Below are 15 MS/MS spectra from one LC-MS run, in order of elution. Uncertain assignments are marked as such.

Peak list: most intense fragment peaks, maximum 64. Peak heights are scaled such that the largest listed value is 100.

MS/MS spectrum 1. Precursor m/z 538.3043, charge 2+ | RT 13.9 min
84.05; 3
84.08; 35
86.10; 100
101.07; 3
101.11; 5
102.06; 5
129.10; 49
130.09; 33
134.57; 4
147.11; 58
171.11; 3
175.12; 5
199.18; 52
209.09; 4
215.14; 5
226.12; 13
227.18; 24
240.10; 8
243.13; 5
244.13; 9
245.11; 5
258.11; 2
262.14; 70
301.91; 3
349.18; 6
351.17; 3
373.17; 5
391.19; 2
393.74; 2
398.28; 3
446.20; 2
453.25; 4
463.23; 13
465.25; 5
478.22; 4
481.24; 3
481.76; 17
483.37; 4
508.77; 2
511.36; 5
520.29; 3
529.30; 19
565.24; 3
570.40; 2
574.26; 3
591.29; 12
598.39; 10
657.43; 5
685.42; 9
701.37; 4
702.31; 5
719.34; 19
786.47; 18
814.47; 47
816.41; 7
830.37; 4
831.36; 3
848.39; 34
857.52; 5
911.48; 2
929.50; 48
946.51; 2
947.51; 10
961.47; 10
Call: LGGK(me3)LSSEDK (prob. 85%)
Error: +1.8 ppm | Explained intensity: 68%
Identified fragments: 86.10 (L/I immonium), 262.14 (y2), 147.11 (y1), 129.10 (y1-H2O), 929.50 (b9), 814.47 (b8), 84.08 (K-NH3 immonium), 130.09 (y1-NH3), 529.30 (prec-H2O²⁺), 786.47 (a8), 481.76 (y9²⁺), 598.39 (b6), 244.13 (y2-H2O), 685.42 (b7), 373.17 (y3-H2O), 102.06 (E immonium), 101.11 (K immonium), 465.25 (b9²⁺), 245.11 (y2-NH3), 657.43 (a7), 511.36 (b5), 478.22 (y4), 453.25 (y8²⁺), 483.37 (a5), 84.05 (E-H2O immonium), 171.11 (b2), 565.24 (y5), 398.28 (b4), 391.19 (y3), 570.40 (a6), 911.48 (b9-H2O)

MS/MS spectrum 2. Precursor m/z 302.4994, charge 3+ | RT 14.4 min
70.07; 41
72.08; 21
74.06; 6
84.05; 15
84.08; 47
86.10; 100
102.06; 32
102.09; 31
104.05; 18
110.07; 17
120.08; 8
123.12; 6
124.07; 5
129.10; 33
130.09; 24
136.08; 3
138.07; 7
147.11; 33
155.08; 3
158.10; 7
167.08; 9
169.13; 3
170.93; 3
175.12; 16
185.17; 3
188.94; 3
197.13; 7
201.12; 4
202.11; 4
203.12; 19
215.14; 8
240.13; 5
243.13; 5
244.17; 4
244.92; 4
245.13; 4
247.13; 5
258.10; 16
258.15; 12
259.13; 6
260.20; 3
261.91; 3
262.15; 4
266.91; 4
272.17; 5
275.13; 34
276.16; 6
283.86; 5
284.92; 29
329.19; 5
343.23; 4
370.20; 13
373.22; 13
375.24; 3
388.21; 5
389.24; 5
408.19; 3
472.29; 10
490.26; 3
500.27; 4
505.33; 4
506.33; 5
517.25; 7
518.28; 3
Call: HHLELEK (prob. 90%)
Error: -0.3 ppm | Explained intensity: 53% | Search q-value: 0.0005
Identified fragments: 86.10 (L/I immonium), 84.08 (K-NH3 immonium), 275.13 (b2), 129.10 (y1-H2O), 147.11 (y1), 102.06 (E immonium), 130.09 (y1-NH3), 110.07 (H immonium), 84.05 (E-H2O immonium), 370.20 (b3-H2O), 258.15 (y2-H2O), 517.25 (b4), 138.07 (b2²⁺), 259.13 (b4²⁺), 276.16 (y2), 74.06 (y1²⁺), 388.21 (b3), 247.13 (a2), 389.24 (y3), 500.27 (y4-H2O)

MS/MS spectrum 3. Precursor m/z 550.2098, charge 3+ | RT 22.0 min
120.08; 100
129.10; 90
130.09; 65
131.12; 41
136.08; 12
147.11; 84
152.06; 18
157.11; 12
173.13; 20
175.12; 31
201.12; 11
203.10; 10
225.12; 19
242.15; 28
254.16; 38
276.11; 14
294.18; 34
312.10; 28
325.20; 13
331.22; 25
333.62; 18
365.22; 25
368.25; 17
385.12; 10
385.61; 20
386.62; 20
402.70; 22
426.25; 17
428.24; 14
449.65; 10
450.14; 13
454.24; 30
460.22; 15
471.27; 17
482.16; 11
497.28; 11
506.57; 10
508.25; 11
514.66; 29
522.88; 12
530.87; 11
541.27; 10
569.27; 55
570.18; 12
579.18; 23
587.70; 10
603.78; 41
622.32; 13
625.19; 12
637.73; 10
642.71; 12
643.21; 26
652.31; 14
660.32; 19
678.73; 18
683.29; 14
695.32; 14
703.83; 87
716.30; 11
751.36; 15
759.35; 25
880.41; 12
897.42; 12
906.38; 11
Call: RPAEDM(ox)EEEQAFK, carrying an iron(III) ion in place of three protons (+52.911 Da) at an undetermined site (prob. 90%)
Identified fragments: 120.08 (F immonium), 129.10 (y1-H2O), 147.11 (y1), 130.09 (y1-NH3), 254.16 (b2), 294.18 (y2), 454.24 (b4), 365.22 (y3), 426.25 (a4), 751.36 (y6), 325.20 (b3), 622.32 (y5), 880.41 (y7)

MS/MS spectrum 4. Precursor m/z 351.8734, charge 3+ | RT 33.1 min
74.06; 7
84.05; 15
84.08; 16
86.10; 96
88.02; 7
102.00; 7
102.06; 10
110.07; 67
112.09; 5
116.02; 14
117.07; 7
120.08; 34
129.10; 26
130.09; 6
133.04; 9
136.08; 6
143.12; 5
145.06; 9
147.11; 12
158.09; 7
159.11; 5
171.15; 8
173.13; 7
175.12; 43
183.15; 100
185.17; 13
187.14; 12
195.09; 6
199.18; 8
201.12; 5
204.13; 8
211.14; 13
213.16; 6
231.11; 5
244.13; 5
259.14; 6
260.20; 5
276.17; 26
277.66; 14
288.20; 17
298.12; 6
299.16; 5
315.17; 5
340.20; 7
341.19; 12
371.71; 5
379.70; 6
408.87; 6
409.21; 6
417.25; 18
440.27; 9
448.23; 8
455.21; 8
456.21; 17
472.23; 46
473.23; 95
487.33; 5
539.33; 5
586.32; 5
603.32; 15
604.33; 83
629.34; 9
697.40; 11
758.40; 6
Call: SGVLGTVVHGK (prob. 95%)
Error: +0.5 ppm | Explained intensity: 28% | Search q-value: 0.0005
Identified fragments: 86.10 (L/I immonium), 110.07 (H immonium), 129.10 (y1-H2O), 84.08 (K-NH3 immonium), 341.19 (y3), 147.11 (y1), 697.40 (y7), 440.27 (y4), 145.06 (b2), 204.13 (y2), 117.07 (a2), 74.06 (y1²⁺), 340.20 (y7-H2O²⁺), 130.09 (y1-NH3), 539.33 (y5), 244.13 (b3)

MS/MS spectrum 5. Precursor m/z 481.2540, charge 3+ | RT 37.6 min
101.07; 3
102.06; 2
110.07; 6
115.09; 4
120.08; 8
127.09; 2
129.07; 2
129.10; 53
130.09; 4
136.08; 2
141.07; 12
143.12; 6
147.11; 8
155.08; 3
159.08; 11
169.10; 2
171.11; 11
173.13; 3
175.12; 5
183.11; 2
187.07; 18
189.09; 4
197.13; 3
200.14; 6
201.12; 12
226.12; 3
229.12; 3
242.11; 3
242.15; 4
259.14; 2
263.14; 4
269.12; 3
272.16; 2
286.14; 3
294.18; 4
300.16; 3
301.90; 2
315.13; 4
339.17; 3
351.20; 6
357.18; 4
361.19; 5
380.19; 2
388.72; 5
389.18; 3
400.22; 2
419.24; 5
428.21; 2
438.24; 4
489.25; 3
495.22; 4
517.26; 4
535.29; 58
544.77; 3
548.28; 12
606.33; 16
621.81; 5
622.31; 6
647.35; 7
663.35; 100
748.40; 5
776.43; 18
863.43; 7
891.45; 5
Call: AKPGPQDTVERPF (prob. 90%)
Error: +2.8 ppm | Explained intensity: 15% | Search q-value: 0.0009
Identified fragments: 548.28 (y4), 120.08 (F immonium), 647.35 (y5), 863.43 (y7), 200.14 (b2), 622.31 (y11²⁺ 13C), 748.40 (y6), 621.81 (y11²⁺), 419.24 (y3), 263.14 (y2), 544.77 (y9²⁺), 101.07 (Q immonium), 339.17 (b7-NH3²⁺), 169.10 (b4-NH3²⁺), 102.06 (E immonium), 183.11 (b2-NH3)

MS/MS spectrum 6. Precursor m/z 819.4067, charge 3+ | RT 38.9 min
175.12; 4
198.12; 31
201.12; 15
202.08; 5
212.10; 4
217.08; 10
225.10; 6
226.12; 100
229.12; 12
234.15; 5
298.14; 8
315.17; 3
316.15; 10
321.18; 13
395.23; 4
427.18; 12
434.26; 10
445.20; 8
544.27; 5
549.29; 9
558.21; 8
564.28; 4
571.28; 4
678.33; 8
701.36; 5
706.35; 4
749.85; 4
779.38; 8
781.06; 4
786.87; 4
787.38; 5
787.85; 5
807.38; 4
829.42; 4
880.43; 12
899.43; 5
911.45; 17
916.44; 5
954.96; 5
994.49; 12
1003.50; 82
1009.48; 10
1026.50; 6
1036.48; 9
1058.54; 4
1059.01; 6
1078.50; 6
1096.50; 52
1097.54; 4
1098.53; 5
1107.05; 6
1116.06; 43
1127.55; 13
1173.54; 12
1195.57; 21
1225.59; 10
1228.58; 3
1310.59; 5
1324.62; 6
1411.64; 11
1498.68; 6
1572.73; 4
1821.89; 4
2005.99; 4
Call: PQPQPSPLLSTHHTQEEDISSK (prob. 99%)
Error: +0.1 ppm | Explained intensity: 63% | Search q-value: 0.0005
Identified fragments: 226.12 (b2), 1003.50 (y18²⁺), 1116.06 (y20²⁺), 198.12 (a2), 911.45 (y16²⁺), 201.12 (LS internal), 321.18 (y3), 1173.54 (y10), 994.49 (y18-H2O²⁺), 229.12 (DI internal), 1411.64 (y12), 434.26 (y4), 316.15 (DIS internal), 1036.48 (y9), 549.29 (y5), 298.14 (DIS-H2O internal), 678.33 (y6), 445.20 (EDIS internal), 1498.68 (y13), 1107.05 (y20-H2O²⁺), 1059.01 (y19-NH3²⁺), 234.15 (y2), 954.96 (y17²⁺), 1310.59 (y11), 2005.99 (y18), 749.85 (y13²⁺), 395.23 (PSPL internal), 1821.89 (y16), 807.38 (y7)

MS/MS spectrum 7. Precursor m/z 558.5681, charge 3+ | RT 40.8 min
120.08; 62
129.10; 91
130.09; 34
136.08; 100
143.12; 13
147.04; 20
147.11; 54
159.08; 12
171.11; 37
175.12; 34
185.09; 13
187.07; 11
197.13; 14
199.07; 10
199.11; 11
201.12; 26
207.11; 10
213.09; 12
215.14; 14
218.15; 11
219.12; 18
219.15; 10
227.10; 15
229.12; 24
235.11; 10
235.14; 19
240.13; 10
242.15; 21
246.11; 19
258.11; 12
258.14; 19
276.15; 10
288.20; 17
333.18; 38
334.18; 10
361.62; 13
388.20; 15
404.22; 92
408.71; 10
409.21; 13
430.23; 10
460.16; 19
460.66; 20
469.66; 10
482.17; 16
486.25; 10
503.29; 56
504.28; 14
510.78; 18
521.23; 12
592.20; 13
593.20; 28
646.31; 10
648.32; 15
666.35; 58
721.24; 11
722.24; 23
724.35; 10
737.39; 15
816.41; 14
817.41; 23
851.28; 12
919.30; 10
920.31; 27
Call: LGAAPEEESAYVAGEK plus an iron(III) ion in place of three protons (+52.911 Da), site not determined (prob. 90%)
Identified fragments: 136.08 (Y immonium), 404.22 (y4), 129.10 (y1-H2O), 666.35 (y6), 503.29 (y5), 147.11 (y1), 333.18 (y3), 171.11 (b2), 130.09 (y1-NH3), 242.15 (b3), 258.14 (y2-H2O), 737.39 (y7), 592.20 (b6), 143.12 (a2), 159.08 (SA internal), 721.24 (b7), 187.07 (GE internal), 334.18 (AYV internal), 235.11 (AY internal), 486.25 (y5-NH3), 240.13 (AAP internal), 919.30 (b9-H2O), 207.11 (AY-CO internal), 276.15 (y2)

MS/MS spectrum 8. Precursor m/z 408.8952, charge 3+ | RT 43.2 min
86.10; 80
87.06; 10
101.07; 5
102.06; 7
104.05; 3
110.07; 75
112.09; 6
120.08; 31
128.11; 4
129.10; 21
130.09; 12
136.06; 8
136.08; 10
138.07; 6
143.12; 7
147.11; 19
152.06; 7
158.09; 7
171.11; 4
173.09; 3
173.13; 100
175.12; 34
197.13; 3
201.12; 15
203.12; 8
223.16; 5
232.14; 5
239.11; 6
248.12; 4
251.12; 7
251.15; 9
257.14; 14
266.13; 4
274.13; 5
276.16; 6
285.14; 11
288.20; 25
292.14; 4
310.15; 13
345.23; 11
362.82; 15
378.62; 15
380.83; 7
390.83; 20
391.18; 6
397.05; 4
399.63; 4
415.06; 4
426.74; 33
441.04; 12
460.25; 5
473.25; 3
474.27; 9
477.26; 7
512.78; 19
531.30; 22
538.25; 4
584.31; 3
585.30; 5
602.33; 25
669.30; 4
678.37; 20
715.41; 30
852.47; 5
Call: SLATHLQELGR (prob. 99%)
Error: +1.3 ppm | Explained intensity: 59% | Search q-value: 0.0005
Identified fragments: 173.13 (a2), 86.10 (L/I immonium), 110.07 (H immonium), 175.12 (y1), 426.74 (y7²⁺), 715.41 (y6), 602.33 (y5), 512.78 (y9²⁺), 201.12 (b2), 310.15 (ATH internal), 345.23 (y3), 251.15 (HL internal), 474.27 (y4), 158.09 (y1-NH3), 477.26 (y8²⁺), 143.12 (LG-CO internal), 102.06 (E immonium), 239.11 (TH internal), 112.09 (R-NH3 immonium), 585.30 (y5-NH3), 101.07 (Q immonium), 223.16 (HL-CO internal), 852.47 (y7), 232.14 (y2), 292.14 (ATH-H2O internal), 171.11 (LG internal), 173.09 (AT internal), 584.31 (y5-H2O)

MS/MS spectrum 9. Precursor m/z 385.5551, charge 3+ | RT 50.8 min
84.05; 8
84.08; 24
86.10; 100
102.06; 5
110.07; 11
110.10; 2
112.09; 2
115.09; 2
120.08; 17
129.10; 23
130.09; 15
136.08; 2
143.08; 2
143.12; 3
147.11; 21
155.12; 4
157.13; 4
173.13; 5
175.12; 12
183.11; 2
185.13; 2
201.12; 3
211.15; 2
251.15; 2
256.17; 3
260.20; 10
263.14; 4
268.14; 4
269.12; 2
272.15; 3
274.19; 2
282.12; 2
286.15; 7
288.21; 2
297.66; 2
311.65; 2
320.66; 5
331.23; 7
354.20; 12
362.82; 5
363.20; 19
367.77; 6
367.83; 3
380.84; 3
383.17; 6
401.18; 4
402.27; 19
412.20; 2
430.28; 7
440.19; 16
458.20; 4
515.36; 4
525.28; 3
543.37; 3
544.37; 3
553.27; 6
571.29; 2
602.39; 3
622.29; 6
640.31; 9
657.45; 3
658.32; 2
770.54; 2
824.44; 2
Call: ERN(-nh3)GLSLAALK (prob. 75%)
Identified fragments: 86.10 (L/I immonium), 84.08 (K-NH3 immonium), 129.10 (y1-H2O), 147.11 (y1), 402.27 (y4), 440.19 (b4), 130.09 (y1-NH3), 260.20 (y2), 640.31 (b6), 84.05 (E-H2O immonium), 286.15 (b2), 331.23 (y3), 553.27 (b5), 622.29 (b6-H2O), 383.17 (b3), 102.06 (a1), 173.13 (LS-CO internal), 320.66 (b6²⁺), 157.13 (LA-CO internal), 515.36 (y5), 268.14 (b2-H2O), 525.28 (a5), 201.12 (LS internal), 602.39 (y6), 256.17 (LAA internal), 115.09 (AA-CO internal), 112.09 (R-NH3 immonium), 269.12 (b2-NH3), 412.20 (a4), 185.13 (LA internal), 183.11 (LS-H2O internal), 143.08 (AA internal), 311.65 (b6-H2O²⁺)

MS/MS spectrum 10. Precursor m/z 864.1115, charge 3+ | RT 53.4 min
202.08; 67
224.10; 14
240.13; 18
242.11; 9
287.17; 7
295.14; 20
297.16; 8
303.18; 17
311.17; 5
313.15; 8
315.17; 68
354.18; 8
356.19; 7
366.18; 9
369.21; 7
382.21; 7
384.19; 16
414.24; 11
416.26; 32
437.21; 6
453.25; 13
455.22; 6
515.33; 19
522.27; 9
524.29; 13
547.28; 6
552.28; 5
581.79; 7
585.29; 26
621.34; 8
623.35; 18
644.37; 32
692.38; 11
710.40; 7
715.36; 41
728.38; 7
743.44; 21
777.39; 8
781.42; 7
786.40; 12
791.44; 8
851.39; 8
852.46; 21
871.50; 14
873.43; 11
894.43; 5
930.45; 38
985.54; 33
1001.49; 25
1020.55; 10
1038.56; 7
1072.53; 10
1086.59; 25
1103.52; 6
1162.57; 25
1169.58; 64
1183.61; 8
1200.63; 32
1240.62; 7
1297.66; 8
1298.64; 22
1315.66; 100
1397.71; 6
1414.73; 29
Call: SVPAGGAVAVSAAPGSAAPAAGSAPAAAEEK (prob. 90%)
Error: +3.6 ppm | Explained intensity: 35% | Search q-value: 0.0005
Identified fragments: 1169.58 (y13), 715.36 (y7), 930.45 (y10), 585.29 (y13²⁺), 1001.49 (y11), 240.13 (AAP internal), 384.19 (PGSAA internal), 224.10 (PGS-H2O internal), 453.25 (PAGGAV internal), 786.40 (y8), 692.38 (b9-H2O), 873.43 (y9), 1020.55 (b13-H2O), 1072.53 (y12), 242.11 (PGS internal), 522.27 (b7-H2O), 621.34 (b8-H2O), 297.16 (AAPG internal), 791.44 (b10-H2O), 354.18 (PAGGA internal), 313.15 (APGS internal), 1240.62 (y14), 1038.56 (b13), 437.21 (y9²⁺), 547.28 (y5), 311.17 (AAPA internal)

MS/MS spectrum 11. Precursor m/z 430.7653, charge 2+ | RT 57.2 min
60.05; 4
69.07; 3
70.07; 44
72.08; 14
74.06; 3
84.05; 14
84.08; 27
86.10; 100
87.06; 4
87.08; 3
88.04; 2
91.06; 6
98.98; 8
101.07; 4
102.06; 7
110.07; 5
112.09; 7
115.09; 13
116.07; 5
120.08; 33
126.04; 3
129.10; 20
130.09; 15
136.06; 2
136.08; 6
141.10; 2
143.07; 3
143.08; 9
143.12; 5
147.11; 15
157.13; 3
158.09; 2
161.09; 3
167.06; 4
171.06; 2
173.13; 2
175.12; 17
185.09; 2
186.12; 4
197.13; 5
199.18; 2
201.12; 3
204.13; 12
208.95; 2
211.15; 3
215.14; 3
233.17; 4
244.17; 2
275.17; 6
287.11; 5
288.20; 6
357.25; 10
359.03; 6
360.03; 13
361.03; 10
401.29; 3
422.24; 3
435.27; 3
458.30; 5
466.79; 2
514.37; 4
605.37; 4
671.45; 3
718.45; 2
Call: AALFTPLK (prob. 75%)
Identified fragments: 86.10 (L/I immonium), 70.07 (P immonium), 120.08 (F immonium), 84.08 (K-NH3 immonium), 129.10 (y1-H2O), 147.11 (y1), 130.09 (y1-NH3), 115.09 (a2), 357.25 (y3), 143.08 (b2), 458.30 (y4), 605.37 (y5), 211.15 (PL internal), 74.06 (T immonium), 718.45 (y6)

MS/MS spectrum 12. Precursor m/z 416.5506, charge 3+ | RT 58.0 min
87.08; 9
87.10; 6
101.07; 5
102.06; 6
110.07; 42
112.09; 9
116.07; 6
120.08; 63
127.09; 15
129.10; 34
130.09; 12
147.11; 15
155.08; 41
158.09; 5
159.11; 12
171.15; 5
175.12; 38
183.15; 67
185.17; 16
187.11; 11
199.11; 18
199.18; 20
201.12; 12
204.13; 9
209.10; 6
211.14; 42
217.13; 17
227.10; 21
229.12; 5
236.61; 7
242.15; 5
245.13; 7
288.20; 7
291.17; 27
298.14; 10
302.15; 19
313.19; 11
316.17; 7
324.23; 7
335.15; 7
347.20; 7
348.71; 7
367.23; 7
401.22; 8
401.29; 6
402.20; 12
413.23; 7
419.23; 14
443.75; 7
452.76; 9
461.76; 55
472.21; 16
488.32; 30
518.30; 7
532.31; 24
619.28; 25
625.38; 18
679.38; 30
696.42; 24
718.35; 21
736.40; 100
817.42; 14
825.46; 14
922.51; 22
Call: PFSVVVFHC(cam)R (prob. 95%)
Error: +1.5 ppm | Explained intensity: 23% | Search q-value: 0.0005
Identified fragments: 120.08 (F immonium), 110.07 (H immonium), 175.12 (y1), 619.28 (y4), 718.35 (y5), 217.13 (a2), 472.21 (y3), 817.42 (y6), 112.09 (R-NH3 immonium), 236.61 (y3²⁺), 335.15 (y2), 245.13 (b2), 158.09 (y1-NH3)

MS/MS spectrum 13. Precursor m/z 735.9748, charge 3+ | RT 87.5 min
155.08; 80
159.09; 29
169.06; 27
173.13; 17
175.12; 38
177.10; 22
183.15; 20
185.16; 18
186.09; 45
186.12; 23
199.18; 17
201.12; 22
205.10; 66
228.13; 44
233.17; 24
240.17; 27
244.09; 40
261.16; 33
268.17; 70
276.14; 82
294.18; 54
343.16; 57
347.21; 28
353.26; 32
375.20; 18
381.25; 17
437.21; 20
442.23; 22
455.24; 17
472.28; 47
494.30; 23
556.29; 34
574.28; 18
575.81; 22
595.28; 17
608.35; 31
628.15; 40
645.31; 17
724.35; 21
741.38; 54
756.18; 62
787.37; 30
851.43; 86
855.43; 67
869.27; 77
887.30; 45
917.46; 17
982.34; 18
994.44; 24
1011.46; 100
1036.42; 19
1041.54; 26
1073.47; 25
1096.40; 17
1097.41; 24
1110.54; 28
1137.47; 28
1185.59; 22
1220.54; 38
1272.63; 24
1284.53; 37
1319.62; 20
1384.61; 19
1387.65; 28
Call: GQC(cam)DLELINVC(cam)NENSLFK with an iron(III) ion in place of three protons (+52.911 Da) (unlocalised) (prob. 90%)
Identified fragments: 1011.46 (y8), 851.43 (y7), 869.27 (b7), 756.18 (b6), 294.18 (y2), 186.09 (b2), 1110.54 (y9), 169.06 (b2-NH3), 994.44 (y8-NH3), 494.30 (y4), 1096.40 (b9)

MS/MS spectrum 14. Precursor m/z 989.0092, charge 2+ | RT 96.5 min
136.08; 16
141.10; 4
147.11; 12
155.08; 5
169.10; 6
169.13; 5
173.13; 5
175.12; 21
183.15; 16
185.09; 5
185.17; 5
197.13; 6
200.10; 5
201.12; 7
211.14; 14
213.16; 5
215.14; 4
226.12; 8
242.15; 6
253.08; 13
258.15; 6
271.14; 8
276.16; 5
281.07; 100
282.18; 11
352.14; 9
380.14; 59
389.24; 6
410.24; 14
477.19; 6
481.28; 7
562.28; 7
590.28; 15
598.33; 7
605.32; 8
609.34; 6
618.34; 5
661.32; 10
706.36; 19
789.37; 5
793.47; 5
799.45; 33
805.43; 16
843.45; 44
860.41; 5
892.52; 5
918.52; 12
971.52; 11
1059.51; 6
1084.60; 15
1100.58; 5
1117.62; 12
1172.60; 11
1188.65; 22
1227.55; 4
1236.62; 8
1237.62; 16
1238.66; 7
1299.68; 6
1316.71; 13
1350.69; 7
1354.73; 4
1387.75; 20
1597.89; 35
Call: C(pyrocam)HVPLAQAQALVTSELEK (prob. 75%)
Identified fragments: 281.07 (b2), 380.14 (b3), 1597.89 (y15), 799.45 (y15²⁺), 1188.65 (y11), 1387.75 (y13), 706.36 (y6), 183.15 (PL-CO internal), 805.43 (y7), 590.28 (b5), 410.24 (PLAQ internal), 211.14 (PL internal), 253.08 (a2), 1316.71 (y12), 1117.62 (y10), 147.11 (y1), 918.52 (y8), 282.18 (PLA internal), 1172.60 (b11), 661.32 (b6), 352.14 (a3), 605.32 (y5), 271.14 (AQA internal), 562.28 (a5), 201.12 (VT internal), 481.28 (PLAQA internal), 389.24 (y3), 258.15 (y2-H2O), 1299.68 (y12-NH3), 477.19 (b4), 197.13 (VP internal), 1059.51 (b10), 789.37 (b7), 169.13 (VP-CO internal), 276.16 (y2), 173.13 (VT-CO internal), 1100.58 (y10-NH3), 185.17 (LV-CO internal), 200.10 (AQ internal), 213.16 (LV internal), 860.41 (b8)

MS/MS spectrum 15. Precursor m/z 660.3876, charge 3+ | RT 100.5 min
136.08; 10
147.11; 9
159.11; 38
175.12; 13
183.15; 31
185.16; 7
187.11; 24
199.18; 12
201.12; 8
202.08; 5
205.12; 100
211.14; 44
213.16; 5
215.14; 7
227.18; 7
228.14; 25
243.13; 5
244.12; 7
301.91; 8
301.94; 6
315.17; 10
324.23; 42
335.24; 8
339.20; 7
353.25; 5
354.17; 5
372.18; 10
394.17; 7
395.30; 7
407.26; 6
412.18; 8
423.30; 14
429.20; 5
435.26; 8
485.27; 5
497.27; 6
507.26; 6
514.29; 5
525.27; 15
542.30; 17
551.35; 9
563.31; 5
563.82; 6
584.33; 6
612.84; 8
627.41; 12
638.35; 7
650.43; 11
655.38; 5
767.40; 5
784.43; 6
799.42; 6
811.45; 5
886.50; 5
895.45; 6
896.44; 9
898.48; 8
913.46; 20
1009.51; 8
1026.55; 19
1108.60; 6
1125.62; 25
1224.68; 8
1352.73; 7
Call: GGISNILEELVVQPLLVSV (prob. 99%)
Error: +3.0 ppm | Explained intensity: 72% | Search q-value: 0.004
Identified fragments: 205.12 (y2), 211.14 (PL internal), 324.23 (PLL internal), 183.15 (PL-CO internal), 1125.62 (b11), 228.14 (b3), 187.11 (y2-H2O), 913.46 (b9), 1026.55 (b10), 542.30 (b6), 525.27 (b6-NH3), 423.30 (PLLV internal), 627.41 (y6), 199.18 (IL-CO internal), 315.17 (b4), 372.18 (LEE internal), 896.44 (b9-NH3), 1009.51 (b10-NH3), 1224.68 (b12), 412.18 (b5-NH3), 201.12 (IS internal), 638.35 (b7-NH3), 215.14 (LE-CO internal), 339.20 (QPL internal), 185.16 (LV-CO internal), 1352.73 (b13), 227.18 (IL internal), 1108.60 (b11-NH3), 784.43 (b8), 895.45 (b9-H2O), 767.40 (b8-NH3), 655.38 (b7), 213.16 (LV internal), 243.13 (LE internal), 514.29 (a6), 202.08 (SN internal), 354.17 (LEE-H2O internal), 429.20 (b5)

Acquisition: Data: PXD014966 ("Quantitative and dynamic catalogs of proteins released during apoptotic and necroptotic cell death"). This one is from Homo sapiens. Peptides were generated by digestion with trypsin. Peptide fragmentation: HCD.